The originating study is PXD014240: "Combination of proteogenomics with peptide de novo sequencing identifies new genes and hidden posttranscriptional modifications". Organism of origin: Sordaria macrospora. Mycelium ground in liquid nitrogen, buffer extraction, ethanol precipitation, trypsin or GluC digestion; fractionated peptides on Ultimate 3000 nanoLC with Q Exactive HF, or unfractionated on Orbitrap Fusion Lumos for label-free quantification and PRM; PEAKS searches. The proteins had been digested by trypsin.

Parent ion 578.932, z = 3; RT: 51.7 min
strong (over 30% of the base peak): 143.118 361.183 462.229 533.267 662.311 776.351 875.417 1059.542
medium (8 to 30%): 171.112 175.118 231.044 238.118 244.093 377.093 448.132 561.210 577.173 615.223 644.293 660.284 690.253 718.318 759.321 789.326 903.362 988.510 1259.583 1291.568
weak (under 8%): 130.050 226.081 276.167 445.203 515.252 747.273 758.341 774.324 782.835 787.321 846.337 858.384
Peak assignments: 175.118 y1 +R, 361.183 y3 +GE, 462.229 y4 +T, 533.267 y5 +A, 662.311 y6 +E, 776.351 y7 +N, 875.417 y8 +V, 988.510 y9 +L, 1059.542 y10 +A, 782.835 y12²⁺ +PC[+305.0682], 171.112 b2 +GL, 747.273 b5 +PC[+305.0682]A, 445.203 y4-NH3, 515.252 y5-H2O, 644.293 y6-H2O, 758.341 y7-H2O, 759.321 y7-NH3, 858.384 y8-NH3, 774.324 y12-NH3²⁺, 143.118 a2, 226.081 int(NE-H2O), 244.093 int(NE), 577.173 int(PC[+305.0682]A), 690.253 int(LPC[+305.0682]A), 789.326 int(PC[+305.0682]ALV), 903.362 int(PC[+305.0682]ALVN)
Candidate: GLPC[+305.0682]ALVNEATGER (prob. 85%)
Modifications: glutathionylation on C4; Calculated monoisotopic mass: 1733.7713 Da; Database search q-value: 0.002; Observed mass: 1733.774 Da